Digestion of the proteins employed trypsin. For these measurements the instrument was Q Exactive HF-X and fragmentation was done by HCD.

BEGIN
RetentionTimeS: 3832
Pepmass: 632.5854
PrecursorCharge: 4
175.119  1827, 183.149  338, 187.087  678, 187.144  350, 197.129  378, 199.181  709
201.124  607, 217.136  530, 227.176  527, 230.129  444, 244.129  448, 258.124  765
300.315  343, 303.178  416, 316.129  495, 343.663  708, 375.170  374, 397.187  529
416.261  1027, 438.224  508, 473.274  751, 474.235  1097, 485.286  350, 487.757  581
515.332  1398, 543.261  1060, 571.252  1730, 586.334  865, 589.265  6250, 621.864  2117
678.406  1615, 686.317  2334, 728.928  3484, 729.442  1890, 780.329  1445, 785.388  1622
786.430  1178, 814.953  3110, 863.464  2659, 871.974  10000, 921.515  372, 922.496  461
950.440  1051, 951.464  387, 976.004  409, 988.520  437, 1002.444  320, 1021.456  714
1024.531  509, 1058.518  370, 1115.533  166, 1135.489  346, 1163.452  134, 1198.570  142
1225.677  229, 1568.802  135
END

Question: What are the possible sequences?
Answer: KDMVDPVNGDTLTERDIIVLQR
How sure: 99%

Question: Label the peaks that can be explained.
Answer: y_1+ = 175.119; internal PV = 197.129; internal II-CO = 199.181; internal II = 227.176; b_2+ = 244.129; y_2+ = 303.178; b_6++ = 343.663; b_3+ = 375.170; y_3+ = 416.261; b_4+ = 474.235; y_4+ = 515.332; b_5-H2O+ = 571.252; b_5+ = 589.265; y_10++ = 621.864; y_11++ = 678.406; b_6+ = 686.317; y_12++ = 728.928; b_7+ = 785.388; y_14++ = 814.953; y_15-NH3++ = 863.464; y_15++ = 871.974; y_16++ = 921.515

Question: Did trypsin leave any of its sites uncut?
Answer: It contains 2, located after K1 and R15.

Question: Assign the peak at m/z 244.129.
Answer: The ion b_2+ gives the peak at m/z 244.129; it corresponds to the first 2 residues (KD), charge 1+.

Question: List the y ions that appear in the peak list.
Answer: y1, y2, y3, y4, y10, y11, y12, y14, y15 and y16.